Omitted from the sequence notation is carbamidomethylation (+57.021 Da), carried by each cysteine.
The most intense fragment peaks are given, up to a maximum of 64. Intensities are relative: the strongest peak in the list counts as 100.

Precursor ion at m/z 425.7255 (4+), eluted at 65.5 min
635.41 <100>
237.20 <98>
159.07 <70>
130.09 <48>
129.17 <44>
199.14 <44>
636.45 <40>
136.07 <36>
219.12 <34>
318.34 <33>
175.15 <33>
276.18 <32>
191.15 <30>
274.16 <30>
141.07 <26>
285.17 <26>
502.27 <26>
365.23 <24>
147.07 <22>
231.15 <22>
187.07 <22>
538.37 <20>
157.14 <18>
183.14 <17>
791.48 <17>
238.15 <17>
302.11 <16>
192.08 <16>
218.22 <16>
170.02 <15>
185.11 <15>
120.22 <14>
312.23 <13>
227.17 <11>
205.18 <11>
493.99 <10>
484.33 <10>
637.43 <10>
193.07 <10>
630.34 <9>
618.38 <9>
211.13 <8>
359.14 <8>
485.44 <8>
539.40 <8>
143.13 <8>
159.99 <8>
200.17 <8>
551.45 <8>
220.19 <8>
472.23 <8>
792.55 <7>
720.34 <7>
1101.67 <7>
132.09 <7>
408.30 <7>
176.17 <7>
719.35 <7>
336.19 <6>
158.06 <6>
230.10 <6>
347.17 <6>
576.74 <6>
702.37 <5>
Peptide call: ILADWDNELKHFAK [near certain]
PTMs: none
Molecular formula: C79H118N20O22
Precursor mass error: -0.0 ppm
Matched intensity: 30%
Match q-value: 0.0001
Measured neutral mass: 1698.873 Da
Peak labels:
  159.07 imm. W
  130.09 y1-NH3+
  129.17 y1-H2O+
  199.14 a2+
  502.27 y4+
  365.23 y3+
  147.07 y1+
  183.14 y3++
  218.22 y2+
  120.22 imm. F
  227.17 b2+
  493.99 y8++
  484.33 y4-H2O+
  630.34 y5+
  551.45 y9++
  1101.67 y9+
  347.17 y3-H2O+

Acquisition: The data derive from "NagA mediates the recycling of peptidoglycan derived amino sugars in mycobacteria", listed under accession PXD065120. Species sampled: Mycolicibacterium smegmatis. Sample conditions: material: whole cells; medium: Middlebrook 7H9; time: mid-exponential phase (OD600 0.8); genotype: wild type. The protein sample was treated with trypsin for digestion. MS/MS acquired on Orbitrap Fusion. Fragment tolerance: 0.5 m/z.